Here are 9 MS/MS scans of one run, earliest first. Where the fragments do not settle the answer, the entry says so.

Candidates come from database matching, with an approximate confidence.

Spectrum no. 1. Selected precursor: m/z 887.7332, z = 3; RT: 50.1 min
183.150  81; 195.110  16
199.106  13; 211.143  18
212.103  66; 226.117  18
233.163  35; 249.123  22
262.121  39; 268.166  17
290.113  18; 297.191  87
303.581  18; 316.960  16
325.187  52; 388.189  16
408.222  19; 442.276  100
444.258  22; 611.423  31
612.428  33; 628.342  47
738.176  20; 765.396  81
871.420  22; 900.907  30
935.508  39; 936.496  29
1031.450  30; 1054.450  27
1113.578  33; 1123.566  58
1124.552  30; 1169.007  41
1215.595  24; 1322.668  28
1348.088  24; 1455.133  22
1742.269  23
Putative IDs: {"GGPIFEM[Oxidation]EDGDMEIGMGIHGEPGIR isolated at M+1": "55%", "GGPIFEMEDGDM[Oxidation]EIGMGIHGEPGIR isolated at M+1": "35%"}
Positional isomers that this scan does not fully resolve.
Explained peaks (first sequence): 442.276 y4+ | 628.342 y6+ | 765.396 y7+ | 935.508 y9+ | 1123.566 y11+ | 212.103 b3+ | 325.187 b4+ | 297.191 a4+ | 268.166 internal-GPI

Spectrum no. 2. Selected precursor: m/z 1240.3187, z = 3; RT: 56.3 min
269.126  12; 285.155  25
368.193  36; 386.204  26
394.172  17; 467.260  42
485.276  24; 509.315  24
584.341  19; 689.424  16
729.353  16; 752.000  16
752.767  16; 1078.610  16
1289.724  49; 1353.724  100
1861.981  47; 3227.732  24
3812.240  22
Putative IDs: {"VGQTVVSGADADIVVGNC[Carbamidomethyl]LPLANIPVGTM[Oxidation]VHNIELK isolated at M+2": "40%", "VGQTVVSGADADIVVGNC[Carbamidomethyl]LPLANIPVGTMVH[Oxidation]NIELK isolated at M+2": "5%"}
Positional isomers that this scan does not fully resolve.
Explained peaks (first sequence): 1353.724 y12+ | 285.155 b3+ | 386.204 b4+ | 485.276 b5+ | 584.341 b6+ | 1289.724 y12-CH4SO+ | 368.193 b4-H2O+ | 467.260 b5-H2O+

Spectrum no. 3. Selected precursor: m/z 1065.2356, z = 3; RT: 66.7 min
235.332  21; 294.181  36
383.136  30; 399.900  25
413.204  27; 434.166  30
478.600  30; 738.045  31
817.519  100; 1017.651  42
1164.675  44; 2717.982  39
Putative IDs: {"VGKINVDEESELAQQFQIM[Oxidation]SIPTLLVFK isolated at M+1": "55%"}
Explained peaks: 294.181 y2+ | 817.519 y7+ | 1017.651 y9+ | 1164.675 y10+

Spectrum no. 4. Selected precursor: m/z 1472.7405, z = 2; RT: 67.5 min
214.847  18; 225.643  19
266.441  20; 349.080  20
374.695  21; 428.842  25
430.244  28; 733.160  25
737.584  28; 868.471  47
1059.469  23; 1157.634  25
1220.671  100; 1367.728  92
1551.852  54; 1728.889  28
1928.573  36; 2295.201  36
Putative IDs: {"ALC[Carbamidomethyl]PEMADYELVAIFPVGVPAAGAAPASR isolated at M+1": "60%"}
Explained peaks: 430.244 y4+ | 868.471 y10+ | 1220.671 y14+ | 1367.728 y15+ | 1551.852 y17+

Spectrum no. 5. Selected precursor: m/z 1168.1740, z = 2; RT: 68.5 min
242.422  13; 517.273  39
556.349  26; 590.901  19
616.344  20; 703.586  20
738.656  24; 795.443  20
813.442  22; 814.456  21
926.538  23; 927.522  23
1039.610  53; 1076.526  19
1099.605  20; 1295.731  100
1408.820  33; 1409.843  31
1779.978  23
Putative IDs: {"KISNIQEILPVLEQIVQQGGK isolated at M+1": "90%"}
Explained peaks: 517.273 y5+ | 616.344 y6+ | 1099.605 y10+ | 1295.731 y12+ | 1408.820 y13+ | 556.349 b5+ | 813.442 b7+ | 926.538 b8+ | 1039.610 b9+ | 795.443 b7-H2O+

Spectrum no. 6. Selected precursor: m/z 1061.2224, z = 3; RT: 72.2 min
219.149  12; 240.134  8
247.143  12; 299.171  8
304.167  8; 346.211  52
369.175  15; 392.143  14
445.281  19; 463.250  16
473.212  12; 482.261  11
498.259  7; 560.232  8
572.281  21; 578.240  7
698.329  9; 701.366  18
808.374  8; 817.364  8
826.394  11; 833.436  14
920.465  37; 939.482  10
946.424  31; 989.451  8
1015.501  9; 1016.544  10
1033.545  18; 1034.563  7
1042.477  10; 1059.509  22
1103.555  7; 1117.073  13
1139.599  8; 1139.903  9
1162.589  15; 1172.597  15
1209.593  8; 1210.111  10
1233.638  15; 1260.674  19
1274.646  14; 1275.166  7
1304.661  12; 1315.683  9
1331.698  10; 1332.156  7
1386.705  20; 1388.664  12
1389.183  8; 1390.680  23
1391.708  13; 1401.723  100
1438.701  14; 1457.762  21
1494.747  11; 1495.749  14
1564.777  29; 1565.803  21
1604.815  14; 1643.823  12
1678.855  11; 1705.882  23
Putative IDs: {"VVFVPNFNVSSAEIIYPAAEISEQISTAGK isolated at M+1": "90%"}
Explained peaks: 463.250 y5+ | 833.436 y8+ | 920.465 y9+ | 1033.545 y10+ | 1162.589 y11+ | 1233.638 y12+ | 1304.661 y13+ | 1401.723 y14+ | 701.366 y14++ | 1564.777 y15+ | 346.211 b3+ | 445.281 b4+ | 1016.544 b9+ | 1390.680 b13+ | 1172.597 b11-H2O+ | 240.134 internal-PAA | 369.175 internal-PAAE | 473.212 internal-PNFN | 482.261 internal-PAAEI | 572.281 internal-PNFNV

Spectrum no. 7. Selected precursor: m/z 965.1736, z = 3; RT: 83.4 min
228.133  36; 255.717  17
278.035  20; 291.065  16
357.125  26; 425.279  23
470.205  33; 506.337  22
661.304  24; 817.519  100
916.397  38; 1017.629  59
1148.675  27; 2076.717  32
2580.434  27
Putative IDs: {"INVDEESELAQQFQIMSIPTLLVFK isolated at M+1": "80%"}
Explained peaks: 506.337 y4+ | 817.519 y7+ | 1017.629 y9+ | 1148.675 y10+ | 228.133 b2+ | 916.397 b8+ | 425.279 internal-IPTL

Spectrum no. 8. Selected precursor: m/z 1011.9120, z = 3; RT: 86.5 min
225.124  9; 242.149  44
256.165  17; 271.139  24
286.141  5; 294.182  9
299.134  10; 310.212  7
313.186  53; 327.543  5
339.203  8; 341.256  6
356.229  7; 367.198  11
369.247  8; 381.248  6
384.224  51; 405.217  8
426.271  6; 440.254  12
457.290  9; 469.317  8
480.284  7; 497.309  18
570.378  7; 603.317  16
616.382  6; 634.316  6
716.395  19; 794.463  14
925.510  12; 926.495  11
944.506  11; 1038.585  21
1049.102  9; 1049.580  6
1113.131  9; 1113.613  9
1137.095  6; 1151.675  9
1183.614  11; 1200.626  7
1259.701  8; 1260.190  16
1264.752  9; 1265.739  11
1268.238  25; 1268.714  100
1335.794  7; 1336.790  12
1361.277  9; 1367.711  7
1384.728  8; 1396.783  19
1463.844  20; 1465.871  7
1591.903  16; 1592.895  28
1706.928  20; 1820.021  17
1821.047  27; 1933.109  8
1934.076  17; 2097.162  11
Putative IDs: {"IQAALPTIQYILDQGAALILMSHLGRPK isolated at M+2": "75%", "IQAALPTIQ[Deamidated]YILDQGAALILMSHLGRPK isolated at M+1": "25%"}
The extra dalton could be deamidation or an isotope peak.
Explained peaks (first sequence): 457.290 y4+ | 570.378 y5+ | 794.463 y7+ | 925.510 y8+ | 1038.585 y9+ | 1151.675 y10+ | 1264.752 y11+ | 1335.794 y12+ | 1463.844 y14+ | 1591.903 y15+ | 1706.928 y16+ | 1820.021 y17+ | 1933.109 y18+ | 242.149 b2+ | 313.186 b3+ | 384.224 b4+ | 497.309 b5+ | 440.254 y4-NH3+ | 1259.701 y23-NH3++ | 225.124 b2-NH3+ | 367.198 b4-NH3+ | 480.284 b5-NH3+ | 356.229 a4+ | 469.317 a5+ | 256.165 internal-AAL | 271.139 internal-QAA | 369.247 internal-AALI | 405.217 internal-IQY | 603.317 internal-PTIQY | 716.395 internal-PTIQYI | 1336.790 y12+ isotope | 1592.895 y15+ isotope

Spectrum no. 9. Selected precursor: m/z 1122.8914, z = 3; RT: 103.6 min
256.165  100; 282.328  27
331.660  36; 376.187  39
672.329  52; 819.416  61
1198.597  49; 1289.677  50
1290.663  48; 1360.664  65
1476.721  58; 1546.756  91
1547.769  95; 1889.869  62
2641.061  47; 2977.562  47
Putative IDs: {"AAIFDMDGTILNTLDDLADATNAALAHFGYPK isolated at M+1": "55%"}
Explained peaks: 819.416 y7+ | 1289.677 y12+ | 1546.756 y15+ | 1889.869 y18+ | 256.165 b3+ | 1476.721 b14+ | 672.329 y13-NH3++ | 376.187 internal-IFD | 1547.769 y15+ isotope

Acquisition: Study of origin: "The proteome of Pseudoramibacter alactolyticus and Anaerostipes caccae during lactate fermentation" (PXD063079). The study covers Anaerostipes caccae and Pseudoramibacter alactolyticus. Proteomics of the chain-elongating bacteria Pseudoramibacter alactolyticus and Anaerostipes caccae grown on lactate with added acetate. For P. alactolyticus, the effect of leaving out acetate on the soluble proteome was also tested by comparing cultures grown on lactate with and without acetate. The sample: material: cells; time: mid-exponential phase. Cleaved with trypsin. The peptide ions were fragmented by HCD; the mass spectrometer was Q Exactive.